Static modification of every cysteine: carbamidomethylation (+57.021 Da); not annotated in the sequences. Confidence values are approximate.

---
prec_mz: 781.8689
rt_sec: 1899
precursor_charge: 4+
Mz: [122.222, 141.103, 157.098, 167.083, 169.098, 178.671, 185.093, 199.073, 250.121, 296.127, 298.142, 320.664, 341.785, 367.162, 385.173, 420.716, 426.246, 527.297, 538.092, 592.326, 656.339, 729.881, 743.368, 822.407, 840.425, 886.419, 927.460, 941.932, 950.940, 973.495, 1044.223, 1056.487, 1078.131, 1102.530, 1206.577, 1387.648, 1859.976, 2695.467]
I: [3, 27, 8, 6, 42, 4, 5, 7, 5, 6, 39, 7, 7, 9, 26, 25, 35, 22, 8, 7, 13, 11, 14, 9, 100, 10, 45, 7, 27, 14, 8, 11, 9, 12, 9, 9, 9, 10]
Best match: PAESPSETPGPRPAGPAGDEPAESPSETPGPR
Confidence in the match: 90%
Formula: C131H202N38O51 | Precursor error: +2.7 ppm | Intensity explained: 78% | Backbone bonds with an ion: 13 of 31 | Precursor neutral mass: 3123.446 Da | Order not fixed by the main ion series: P1-A2, P5-R12, P13-D19, P21-A22, P29-R32
Annotation:
y(8): 840.43
y(9): 927.46
b(2): 169.10
b(3): 298.14
y(4): 426.25
a(2): 141.10
b(20)^2: 950.94
b(4): 385.17
y(8)^2: 420.72
y(5): 527.30
y(7): 743.37
y(6): 656.34
y(10): 1056.49
b(19)^2: 886.42
y(8)-H2O: 822.41
b(4)-H2O: 367.16
b(12): 1206.58
int SP-CO: 157.10
b(20)-H2O^2: 941.93
int SP-H2O: 167.08
int SP: 185.09

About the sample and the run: The biological material was derived from Homo sapiens. The fragmentation method was HCD.